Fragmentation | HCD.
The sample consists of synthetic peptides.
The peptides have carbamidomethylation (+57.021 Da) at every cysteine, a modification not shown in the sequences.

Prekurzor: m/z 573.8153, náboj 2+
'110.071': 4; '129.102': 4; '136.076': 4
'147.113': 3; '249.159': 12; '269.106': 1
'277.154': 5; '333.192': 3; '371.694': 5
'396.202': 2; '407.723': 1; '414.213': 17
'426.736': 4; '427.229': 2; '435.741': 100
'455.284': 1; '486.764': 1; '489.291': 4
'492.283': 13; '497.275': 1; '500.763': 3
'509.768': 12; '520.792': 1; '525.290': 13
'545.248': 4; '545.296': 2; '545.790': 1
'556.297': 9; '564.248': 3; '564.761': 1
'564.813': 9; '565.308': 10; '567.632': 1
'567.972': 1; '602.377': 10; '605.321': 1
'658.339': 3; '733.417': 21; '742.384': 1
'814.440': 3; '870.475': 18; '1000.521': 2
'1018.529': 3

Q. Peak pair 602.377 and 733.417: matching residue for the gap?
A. A difference of 131.040 is observed; it matches methionine (M), residue mass 131.040.

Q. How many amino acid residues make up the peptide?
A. Peptide length = 8 residues.

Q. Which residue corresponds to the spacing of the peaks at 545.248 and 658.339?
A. The distance between the peaks is 113.091, which fits the residue mass of leucine or isoleucine (L/I), 113.084.

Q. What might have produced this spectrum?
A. YLHMLRWK
ID confidence: 99%
Next best: none in contention

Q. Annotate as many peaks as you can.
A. 110.07 is H immonium, 129.10 is y(1)-H2O, 136.08 is Y immonium, 147.11 is y(1), 249.16 is a(2), 269.11 is internal HM, 277.15 is b(2), 333.19 is y(2), 396.20 is b(3)-H2O, 407.72 is b(6)++, 414.21 is b(3), 427.23 is y(6)-NH3++, 435.74 is y(6)++, 489.29 is y(3), 492.28 is y(7)++, 500.76 is b(7)++, 545.25 is b(4), 564.81 is prec-H2O++, 602.38 is y(4), 658.34 is b(5), 733.42 is y(5), 814.44 is b(6), 870.48 is y(6), 1000.52 is b(7)

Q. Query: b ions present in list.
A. b2, b3, b4, b5, b6 and b7.